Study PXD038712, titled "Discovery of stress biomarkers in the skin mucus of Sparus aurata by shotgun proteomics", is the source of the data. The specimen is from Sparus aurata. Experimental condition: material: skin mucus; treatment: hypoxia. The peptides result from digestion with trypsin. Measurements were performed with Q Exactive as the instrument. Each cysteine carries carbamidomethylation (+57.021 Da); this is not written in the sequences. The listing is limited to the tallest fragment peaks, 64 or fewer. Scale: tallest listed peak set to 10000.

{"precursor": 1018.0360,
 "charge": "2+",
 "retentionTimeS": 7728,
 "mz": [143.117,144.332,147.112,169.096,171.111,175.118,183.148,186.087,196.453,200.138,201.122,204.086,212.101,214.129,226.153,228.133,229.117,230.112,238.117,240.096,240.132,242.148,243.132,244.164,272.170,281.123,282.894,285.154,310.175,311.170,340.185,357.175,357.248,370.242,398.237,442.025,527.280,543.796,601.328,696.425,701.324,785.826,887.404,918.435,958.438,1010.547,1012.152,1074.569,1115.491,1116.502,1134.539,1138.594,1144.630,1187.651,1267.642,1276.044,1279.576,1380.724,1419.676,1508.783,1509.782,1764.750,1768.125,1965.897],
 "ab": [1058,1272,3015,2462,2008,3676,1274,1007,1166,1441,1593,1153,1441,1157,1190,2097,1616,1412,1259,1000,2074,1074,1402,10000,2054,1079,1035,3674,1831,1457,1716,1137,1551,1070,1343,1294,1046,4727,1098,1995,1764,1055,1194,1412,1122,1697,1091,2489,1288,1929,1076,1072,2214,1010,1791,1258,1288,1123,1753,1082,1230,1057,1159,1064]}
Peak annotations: 147.112 y1 | 244.164 y2 | 357.248 y3 | 696.425 y6 | 1010.547 y9 | 1138.594 y10 | 1267.642 y11 | 1380.724 y12 | 1508.783 y13 | 171.111 b2 | 285.154 b3 | 398.237 b4 | 527.280 b5 | 226.153 y2-H2O | 1419.676 b13-NH3 | 143.117 a2 | 370.242 a4 | 340.185 PEL internal | 357.175 NLE internal | 1509.782 y13 13C
Sequence: GLNLEQLEQADQPELIPK [0.99]
Theoretical neutral mass: 2034.0633 Da
Mass error: -2.9 ppm
Backbone bonds with an ion: 12 of 17
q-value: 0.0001
Organism: Sparus aurata
Observed mass: 2034.057 Da